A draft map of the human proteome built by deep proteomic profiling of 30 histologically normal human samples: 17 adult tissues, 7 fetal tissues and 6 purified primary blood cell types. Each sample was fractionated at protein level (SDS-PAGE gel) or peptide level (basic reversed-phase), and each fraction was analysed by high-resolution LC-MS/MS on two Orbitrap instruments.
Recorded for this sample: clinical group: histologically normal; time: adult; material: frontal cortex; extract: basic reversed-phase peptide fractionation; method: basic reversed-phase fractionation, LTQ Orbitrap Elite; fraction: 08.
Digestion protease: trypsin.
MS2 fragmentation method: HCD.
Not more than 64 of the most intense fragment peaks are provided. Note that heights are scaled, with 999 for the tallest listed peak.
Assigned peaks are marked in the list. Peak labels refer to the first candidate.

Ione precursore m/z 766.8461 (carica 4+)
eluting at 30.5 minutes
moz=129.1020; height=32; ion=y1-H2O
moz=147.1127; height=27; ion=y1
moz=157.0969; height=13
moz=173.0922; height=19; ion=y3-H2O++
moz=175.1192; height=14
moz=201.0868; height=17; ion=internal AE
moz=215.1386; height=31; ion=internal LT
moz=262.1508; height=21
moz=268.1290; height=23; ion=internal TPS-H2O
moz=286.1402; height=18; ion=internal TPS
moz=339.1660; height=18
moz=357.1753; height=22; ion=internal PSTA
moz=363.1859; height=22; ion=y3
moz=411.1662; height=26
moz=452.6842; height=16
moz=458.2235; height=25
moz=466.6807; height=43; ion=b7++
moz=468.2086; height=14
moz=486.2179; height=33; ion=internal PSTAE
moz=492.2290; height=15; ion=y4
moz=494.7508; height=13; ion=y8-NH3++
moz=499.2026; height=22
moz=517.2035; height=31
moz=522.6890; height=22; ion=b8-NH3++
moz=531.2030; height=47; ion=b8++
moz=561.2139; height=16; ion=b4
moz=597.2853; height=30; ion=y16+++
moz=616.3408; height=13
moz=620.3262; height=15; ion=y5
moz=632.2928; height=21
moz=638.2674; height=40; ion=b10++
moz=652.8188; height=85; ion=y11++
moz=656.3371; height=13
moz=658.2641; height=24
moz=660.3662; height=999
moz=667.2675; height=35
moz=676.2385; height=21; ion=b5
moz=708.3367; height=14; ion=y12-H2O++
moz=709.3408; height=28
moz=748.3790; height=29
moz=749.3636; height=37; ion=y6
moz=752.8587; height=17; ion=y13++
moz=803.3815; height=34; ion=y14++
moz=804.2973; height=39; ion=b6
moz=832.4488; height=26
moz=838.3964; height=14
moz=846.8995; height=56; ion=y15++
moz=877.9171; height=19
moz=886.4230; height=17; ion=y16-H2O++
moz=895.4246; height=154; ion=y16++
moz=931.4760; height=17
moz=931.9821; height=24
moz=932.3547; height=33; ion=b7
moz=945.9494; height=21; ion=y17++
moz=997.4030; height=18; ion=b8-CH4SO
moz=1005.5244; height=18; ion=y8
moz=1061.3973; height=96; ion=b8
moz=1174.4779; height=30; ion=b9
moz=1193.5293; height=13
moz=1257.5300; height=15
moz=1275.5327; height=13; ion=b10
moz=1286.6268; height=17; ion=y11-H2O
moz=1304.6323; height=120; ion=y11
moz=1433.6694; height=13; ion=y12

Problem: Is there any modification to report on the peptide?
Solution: The answer is yes: oxidation on M1.

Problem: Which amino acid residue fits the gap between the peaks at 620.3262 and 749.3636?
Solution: Observed 129.0374, residue mass 129.0426, matched to glutamate (E).

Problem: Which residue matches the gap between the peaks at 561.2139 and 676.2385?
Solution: Gap of 115.0246 observed, consistent with residue mass 115.0269 for aspartate (D).

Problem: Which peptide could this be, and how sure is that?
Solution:
* M[+15.9949]EFHDQQELTPSTAEPSDQKEKESEK 0.99